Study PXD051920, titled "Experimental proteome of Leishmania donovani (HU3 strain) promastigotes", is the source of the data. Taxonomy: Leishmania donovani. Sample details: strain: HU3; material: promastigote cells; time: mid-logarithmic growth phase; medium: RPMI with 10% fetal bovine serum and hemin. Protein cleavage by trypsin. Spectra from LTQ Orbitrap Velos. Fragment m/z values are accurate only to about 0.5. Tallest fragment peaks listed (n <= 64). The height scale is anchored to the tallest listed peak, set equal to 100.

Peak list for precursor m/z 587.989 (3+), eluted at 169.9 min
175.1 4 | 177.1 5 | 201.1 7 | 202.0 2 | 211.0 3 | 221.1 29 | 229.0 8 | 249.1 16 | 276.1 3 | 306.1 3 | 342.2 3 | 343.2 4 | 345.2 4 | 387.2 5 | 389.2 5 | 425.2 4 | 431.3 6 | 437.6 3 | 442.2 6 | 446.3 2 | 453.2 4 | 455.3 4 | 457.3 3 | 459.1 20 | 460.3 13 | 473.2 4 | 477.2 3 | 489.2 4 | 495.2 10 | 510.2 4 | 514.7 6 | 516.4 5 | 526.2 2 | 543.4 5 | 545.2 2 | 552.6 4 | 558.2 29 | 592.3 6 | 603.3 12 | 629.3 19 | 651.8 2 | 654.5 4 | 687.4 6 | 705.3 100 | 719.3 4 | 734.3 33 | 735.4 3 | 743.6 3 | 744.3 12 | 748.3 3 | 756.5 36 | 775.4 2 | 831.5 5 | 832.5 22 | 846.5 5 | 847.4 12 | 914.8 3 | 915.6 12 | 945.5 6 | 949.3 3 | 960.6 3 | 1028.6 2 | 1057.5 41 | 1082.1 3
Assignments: y2 (276.1), y3 (389.2), y4 (460.3), y5 (603.3), y6 (734.3), y7 (847.4), y8 (960.6), y9 (1057.5), y13^2 (756.5), b4 (495.2), b5 (592.3), b6 (705.3), b8 (915.6), b9 (1028.6), b11^2 (651.8), b13^2 (744.3), y4-H2O (442.2), b4-H2O (477.2), y6 isotope (735.4)
Best candidate: HIDEPLPILME(+14.02)AIEK
Assignment confidence: highly likely, 90%
Modifications: methylation on E11 | Formula: C80H132N18O24S | Explained intensity: 52% | Cleavages seen: 11 of 14 | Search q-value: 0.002 | Stretches of unproven order: H1-I2, D3-E4, E14-K15